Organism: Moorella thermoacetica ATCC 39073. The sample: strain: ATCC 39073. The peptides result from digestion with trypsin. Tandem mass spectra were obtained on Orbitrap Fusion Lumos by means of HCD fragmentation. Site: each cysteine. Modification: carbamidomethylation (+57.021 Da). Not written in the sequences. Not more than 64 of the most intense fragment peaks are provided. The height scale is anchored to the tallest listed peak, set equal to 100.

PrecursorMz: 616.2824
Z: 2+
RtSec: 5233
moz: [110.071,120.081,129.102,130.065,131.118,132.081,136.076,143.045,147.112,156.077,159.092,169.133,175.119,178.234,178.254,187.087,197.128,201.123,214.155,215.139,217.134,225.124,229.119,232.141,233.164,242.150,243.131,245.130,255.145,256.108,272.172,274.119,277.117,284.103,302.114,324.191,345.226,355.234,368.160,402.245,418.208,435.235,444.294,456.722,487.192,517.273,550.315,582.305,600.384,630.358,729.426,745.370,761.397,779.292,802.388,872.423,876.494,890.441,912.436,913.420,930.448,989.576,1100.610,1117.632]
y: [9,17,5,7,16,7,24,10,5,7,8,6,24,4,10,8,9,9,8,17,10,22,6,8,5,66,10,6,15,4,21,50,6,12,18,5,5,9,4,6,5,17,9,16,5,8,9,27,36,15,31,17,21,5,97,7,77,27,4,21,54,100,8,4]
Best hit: DWQGYFYPR
ID confidence: high
Precursor error: +3.6 ppm
Share of listed intensity explained: 39%
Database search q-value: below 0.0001
Order not fixed by the main ion series: D1-W2
Peak assignments:
802.39	y6
930.45	y7
274.12	a2
582.31	y4
175.12	y1
136.08	imm(Y)
272.17	y2
913.42	y7-NH3
302.11	b2
435.24	y3
120.08	imm(F)
745.37	y5
255.15	y2-NH3
284.10	b2-H2O
159.09	imm(W)
487.19	b4
418.21	y3-NH3
368.16	int. GYF
Probably co-isolated: IQIFEGVVIGR (2+), giving y2 232.14, b2 242.15, y3 345.23, b3 355.23, y4 444.29, y6 600.38, y7 729.43, y8 876.49, y9 989.58, y10 1117.63